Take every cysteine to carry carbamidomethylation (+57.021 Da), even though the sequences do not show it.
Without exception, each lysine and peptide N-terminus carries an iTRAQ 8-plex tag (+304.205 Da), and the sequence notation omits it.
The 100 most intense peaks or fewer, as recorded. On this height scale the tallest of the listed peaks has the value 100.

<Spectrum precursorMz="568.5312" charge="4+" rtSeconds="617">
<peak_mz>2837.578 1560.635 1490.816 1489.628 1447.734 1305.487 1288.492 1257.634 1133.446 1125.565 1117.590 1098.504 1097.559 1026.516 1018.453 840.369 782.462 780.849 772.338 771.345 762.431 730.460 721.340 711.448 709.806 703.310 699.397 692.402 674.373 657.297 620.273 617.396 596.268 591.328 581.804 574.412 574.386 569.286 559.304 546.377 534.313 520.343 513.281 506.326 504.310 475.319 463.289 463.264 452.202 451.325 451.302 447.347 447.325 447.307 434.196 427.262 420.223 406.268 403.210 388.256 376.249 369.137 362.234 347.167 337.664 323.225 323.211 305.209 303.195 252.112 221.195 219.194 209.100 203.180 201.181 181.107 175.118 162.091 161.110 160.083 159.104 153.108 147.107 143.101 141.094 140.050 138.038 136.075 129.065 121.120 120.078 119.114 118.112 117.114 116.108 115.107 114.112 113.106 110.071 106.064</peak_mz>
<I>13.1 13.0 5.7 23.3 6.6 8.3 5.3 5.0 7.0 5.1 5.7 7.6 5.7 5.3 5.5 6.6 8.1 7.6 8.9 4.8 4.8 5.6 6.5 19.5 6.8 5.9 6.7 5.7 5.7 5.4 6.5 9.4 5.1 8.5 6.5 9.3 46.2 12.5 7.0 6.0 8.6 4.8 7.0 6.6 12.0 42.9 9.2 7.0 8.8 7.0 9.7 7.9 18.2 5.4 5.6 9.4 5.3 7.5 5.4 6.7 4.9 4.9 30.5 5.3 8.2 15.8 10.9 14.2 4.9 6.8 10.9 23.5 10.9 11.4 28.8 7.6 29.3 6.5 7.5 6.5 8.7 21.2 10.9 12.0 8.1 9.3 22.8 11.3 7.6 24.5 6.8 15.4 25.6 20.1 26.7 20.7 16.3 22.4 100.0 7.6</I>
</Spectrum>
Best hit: GLVHAALGDDDNDDRNNR
Confidence in the match: near certain, 99%
PTMs: only the fixed ones | Elemental formula: C84[13C]7H147N32[15N]O35 | Calculated mass: 2270.0943 Da | Precursor error: +0.6 ppm | Intensity explained: 50% | Cleavages seen: 13 of 17 | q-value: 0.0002 | Measured neutral mass: 2270.096 Da | Order not shown by the fragments: G8-D9, N12-D13
What each peak is: 110.071: immonium H | 113.106: reporter | 114.112: reporter | 115.107: reporter | 116.108: reporter | 117.114: reporter | 118.112: reporter | 119.114: reporter | 121.120: reporter | 175.118: y1 | 337.664: y5++ | 362.234: b1 | 403.210: y3 | 427.262: b6++ | 447.325: a2 | 452.202: y7++ | 475.319: b2 | 559.304: y4 | 574.386: b3 | 657.297: y5-NH3 | 709.806: y12++ | 711.448: b4 | 771.345: y6-H2O | 772.338: y6-NH3 | 780.849: y14++ | 840.369: y15-H2O++ | 1133.446: y9 | 1288.492: y11-NH3 | 1305.487: y11 | 1489.628: y13 | 1560.635: y14

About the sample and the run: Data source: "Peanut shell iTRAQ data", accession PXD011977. Sample from Arachis hypogaea. Recorded for this sample: run type: fraction series; material: shell; extract: high-pH reversed-phase peptide fraction; itraq channels: mixed treatment conditions. Peptides were generated by digestion with trypsin. Note that the instrument was TripleTOF 5600.